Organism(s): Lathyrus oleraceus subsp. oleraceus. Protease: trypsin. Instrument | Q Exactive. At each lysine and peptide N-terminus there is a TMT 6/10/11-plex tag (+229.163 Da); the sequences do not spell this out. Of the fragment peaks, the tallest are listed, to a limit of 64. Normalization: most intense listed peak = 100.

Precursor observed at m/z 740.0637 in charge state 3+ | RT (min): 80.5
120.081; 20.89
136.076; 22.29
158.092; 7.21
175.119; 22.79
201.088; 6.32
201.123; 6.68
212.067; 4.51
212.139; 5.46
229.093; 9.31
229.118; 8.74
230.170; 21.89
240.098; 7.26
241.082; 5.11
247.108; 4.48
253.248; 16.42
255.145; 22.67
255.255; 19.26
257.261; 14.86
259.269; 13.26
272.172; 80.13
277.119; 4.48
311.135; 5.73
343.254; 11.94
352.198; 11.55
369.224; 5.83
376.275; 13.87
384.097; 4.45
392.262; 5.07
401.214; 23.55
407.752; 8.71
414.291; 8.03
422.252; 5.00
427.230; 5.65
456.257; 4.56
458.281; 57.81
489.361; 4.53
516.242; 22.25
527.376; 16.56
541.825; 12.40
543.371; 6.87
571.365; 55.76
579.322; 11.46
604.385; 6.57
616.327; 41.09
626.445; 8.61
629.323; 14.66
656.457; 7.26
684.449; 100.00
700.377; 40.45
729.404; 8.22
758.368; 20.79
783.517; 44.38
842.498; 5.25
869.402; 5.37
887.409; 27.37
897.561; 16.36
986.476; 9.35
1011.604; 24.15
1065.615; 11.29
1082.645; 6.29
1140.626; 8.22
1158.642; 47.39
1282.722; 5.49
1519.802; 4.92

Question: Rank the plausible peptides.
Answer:
1. RDDLLLSDVFDPFSPPR [high, 99%]

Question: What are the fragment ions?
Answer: 272.17 (y2) | 616.33 (b3) | 700.38 (y6) | 175.12 (y1) | 255.15 (y2-NH3) | 230.17 (cleaved tag) | 120.08 (F immonium) | 352.20 (y3-NH3) | 579.32 (b8^2+) | 729.40 (b4) | 158.09 (y1-NH3) | 369.22 (y3) | 842.50 (b5) | 456.26 (y4)

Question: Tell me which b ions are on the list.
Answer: b3, b4, b5 and b8.

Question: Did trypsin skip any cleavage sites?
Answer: missed=1; after R1.

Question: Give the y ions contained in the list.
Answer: y1, y2, y3, y4 and y6.